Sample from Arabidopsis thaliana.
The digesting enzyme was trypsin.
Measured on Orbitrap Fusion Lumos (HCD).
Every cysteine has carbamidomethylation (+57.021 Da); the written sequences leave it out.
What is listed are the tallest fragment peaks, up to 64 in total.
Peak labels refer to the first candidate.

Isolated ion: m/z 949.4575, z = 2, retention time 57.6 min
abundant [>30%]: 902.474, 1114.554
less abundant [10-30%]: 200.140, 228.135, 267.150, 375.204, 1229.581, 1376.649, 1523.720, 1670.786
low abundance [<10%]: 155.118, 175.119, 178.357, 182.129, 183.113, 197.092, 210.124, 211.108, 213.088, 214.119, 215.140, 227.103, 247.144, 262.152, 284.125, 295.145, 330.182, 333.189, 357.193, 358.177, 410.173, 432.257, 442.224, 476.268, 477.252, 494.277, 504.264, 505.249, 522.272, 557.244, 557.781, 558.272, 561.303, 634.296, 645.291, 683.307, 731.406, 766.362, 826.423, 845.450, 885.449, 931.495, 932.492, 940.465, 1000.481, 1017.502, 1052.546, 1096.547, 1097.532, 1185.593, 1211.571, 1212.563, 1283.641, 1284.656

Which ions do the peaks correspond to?
175.12 = y1, 200.14 = a2, 210.12 = b2-H2O, 211.11 = b2-NH3, 213.09 = internal DP, 228.14 = b2, 247.14 = internal VF, 262.15 = y2, 267.15 = internal FF-CO, 295.15 = internal FF, 333.19 = y3, 357.19 = b3-H2O, 358.18 = b3-NH3, 375.20 = b3, 410.17 = internal FFD, 432.26 = y4, 494.28 = a4, 504.26 = b4-H2O, 505.25 = b4-NH3, 522.27 = b4, 557.24 = internal FFFD, 557.78 = y11^2, 561.30 = y5, 731.41 = y7, 766.36 = b6-H2O, 845.45 = y8, 885.45 = y9-NH3, 902.47 = y9, 1000.48 = y10-NH3, 1017.50 = y10, 1096.55 = y11-H2O, 1097.53 = y11-NH3, 1114.55 = y11, 1211.57 = y12-H2O, 1212.56 = y12-NH3, 1229.58 = y12, 1376.65 = y13, 1523.72 = y14, 1670.79 = y15

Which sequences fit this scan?
QVFFFDPDGNGLEVASR
Confidence: 99%

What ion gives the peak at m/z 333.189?
m/z 333.189, ion y3, the last 3 residues (ASR), charge 1+.

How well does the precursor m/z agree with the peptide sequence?
We calculate m/z 949.4576, so the error is -0.1 ppm.